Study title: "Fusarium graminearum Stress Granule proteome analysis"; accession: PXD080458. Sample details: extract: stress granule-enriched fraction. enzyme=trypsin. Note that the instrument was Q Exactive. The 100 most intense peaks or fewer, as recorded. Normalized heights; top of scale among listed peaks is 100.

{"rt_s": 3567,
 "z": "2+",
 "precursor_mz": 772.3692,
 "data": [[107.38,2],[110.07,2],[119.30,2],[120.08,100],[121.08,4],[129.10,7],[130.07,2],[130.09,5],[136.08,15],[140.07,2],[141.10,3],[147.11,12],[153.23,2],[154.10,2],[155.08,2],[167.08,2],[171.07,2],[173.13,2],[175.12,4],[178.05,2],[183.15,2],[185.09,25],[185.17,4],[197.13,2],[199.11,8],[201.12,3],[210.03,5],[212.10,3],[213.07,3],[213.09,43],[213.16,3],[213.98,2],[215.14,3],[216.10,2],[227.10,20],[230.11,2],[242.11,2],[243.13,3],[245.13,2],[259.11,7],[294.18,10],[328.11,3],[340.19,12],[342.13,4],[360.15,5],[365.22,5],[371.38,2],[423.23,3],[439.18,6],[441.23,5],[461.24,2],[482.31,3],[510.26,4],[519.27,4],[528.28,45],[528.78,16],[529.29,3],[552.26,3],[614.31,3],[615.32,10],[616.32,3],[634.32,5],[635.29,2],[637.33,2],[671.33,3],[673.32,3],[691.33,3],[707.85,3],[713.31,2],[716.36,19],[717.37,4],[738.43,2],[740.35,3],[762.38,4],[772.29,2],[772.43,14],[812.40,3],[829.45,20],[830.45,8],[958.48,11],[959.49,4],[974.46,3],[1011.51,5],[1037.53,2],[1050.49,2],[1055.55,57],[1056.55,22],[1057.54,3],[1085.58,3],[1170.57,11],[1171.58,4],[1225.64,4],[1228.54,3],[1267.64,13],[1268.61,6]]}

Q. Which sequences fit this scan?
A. [Acetyl]-SFPDPELTSYAFK
Certainty: 99%

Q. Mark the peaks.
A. 120.08 immonium F | 121.08 immonium F 13C | 129.10 y1-H2O | 130.09 y1-NH3 | 136.08 immonium Y | 147.11 y1 | 185.09 int. PD-CO | 197.13 int. LT-H2O | 199.11 int. PE-CO | 213.09 int. PD | 215.14 int. LT | 227.10 int. PE | 243.13 int. EL | 245.13 int. FP | 259.11 b2-H2O | 294.18 y2 | 340.19 int. PEL | 342.13 int. DPE | 360.15 int. FPD | 365.22 y3 | 439.18 int. PDPE | 441.23 int. PELT | 519.27 y9-H2O²⁺ | 615.32 y5 | 616.32 y5 13C | 634.32 y11²⁺ | 691.33 int. PELTSY | 707.85 y12²⁺ | 716.36 y6 | 717.37 y6 13C | 829.45 y7 | 830.45 y7 13C | 1037.53 y9-H2O | 1055.55 y9 | 1056.55 y9 13C | 1057.54 y9 13C2 | 1170.57 y10 | 1171.58 y10 13C | 1267.64 y11

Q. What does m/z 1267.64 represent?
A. m/z 1267.64 corresponds to y11, i.e. the last 11 residues (PDPELTSYAFK), charge 1+.